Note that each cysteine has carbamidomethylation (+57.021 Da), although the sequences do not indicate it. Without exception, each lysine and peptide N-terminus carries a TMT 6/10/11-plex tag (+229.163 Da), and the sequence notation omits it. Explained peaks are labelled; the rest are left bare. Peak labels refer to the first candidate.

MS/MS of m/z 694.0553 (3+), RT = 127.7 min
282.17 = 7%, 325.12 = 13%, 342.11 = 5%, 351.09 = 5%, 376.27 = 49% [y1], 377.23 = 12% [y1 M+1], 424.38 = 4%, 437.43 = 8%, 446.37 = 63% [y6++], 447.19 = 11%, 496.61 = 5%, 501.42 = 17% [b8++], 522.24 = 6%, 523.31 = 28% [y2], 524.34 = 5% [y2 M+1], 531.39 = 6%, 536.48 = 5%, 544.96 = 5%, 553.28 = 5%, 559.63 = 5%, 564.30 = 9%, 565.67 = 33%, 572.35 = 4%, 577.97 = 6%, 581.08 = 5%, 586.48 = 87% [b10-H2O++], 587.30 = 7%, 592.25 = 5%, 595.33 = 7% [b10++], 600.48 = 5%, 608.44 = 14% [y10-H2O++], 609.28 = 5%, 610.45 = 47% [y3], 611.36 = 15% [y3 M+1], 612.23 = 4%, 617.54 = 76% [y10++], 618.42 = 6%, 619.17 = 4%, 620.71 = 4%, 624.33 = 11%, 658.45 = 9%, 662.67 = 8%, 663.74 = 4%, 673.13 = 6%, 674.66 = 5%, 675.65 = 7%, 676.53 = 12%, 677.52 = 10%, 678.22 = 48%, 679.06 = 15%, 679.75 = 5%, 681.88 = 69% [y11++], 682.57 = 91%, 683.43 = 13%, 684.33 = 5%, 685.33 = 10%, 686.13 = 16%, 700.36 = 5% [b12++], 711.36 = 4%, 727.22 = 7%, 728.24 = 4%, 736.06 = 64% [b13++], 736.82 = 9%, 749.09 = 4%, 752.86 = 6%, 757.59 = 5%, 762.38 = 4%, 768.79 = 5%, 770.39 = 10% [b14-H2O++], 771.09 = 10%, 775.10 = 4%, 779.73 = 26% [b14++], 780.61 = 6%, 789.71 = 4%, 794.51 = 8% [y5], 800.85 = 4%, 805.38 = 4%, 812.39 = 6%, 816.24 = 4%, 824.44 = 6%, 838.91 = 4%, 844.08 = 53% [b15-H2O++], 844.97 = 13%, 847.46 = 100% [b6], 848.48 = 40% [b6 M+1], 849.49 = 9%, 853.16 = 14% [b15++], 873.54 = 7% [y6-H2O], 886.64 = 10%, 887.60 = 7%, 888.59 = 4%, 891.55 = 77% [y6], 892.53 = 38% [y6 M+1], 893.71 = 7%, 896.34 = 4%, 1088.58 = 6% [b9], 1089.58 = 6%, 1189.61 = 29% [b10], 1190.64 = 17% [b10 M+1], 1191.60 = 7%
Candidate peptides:
#1 GMISTQPGSTPLASFK, probability 0.99
Calculated monoisotopic mass: 2079.1440 Da | Intensity explained: 61% | Cleavages seen: 10 of 15 | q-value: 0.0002 | Observed mass: 2079.144 Da

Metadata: Sample organism: Homo sapiens. Cleaved with trypsin. Fragment spectra were generated by CID and measured on Orbitrap Fusion. The fragment scans are low resolution (about ±0.5 m/z).